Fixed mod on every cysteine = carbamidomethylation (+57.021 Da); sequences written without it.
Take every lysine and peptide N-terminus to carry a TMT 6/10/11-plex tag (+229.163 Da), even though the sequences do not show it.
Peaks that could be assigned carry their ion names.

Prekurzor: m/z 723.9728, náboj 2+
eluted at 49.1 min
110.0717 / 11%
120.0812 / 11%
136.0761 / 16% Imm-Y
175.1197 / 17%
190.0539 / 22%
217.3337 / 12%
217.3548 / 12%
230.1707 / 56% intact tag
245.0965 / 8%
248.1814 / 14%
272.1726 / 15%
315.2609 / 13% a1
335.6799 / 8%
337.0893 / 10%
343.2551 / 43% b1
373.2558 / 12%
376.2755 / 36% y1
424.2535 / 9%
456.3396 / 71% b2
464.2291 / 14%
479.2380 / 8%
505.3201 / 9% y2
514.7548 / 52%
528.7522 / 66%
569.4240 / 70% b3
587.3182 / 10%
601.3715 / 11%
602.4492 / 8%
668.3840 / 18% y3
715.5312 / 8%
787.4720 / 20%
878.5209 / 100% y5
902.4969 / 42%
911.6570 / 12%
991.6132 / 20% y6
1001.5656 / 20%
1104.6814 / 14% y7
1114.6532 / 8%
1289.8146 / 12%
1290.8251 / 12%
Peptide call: LIIPIYEK [confident]
PTMs: only the fixed ones; Formula: C65[13C]8H121N11[15N]2O16; Share of listed intensity explained: 50%; Backbone bonds with an ion: 6 of 7; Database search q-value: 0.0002

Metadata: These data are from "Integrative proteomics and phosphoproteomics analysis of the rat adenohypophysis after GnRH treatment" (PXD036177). The biological material was derived from Rattus norvegicus. Sample details: material: adenohypophysis; multiplexed conditions: negative control and GnRH (gonadorelin) treated. Proteins were digested with trypsin. Instrument used: Q Exactive HF. Fragmentation used: HCD.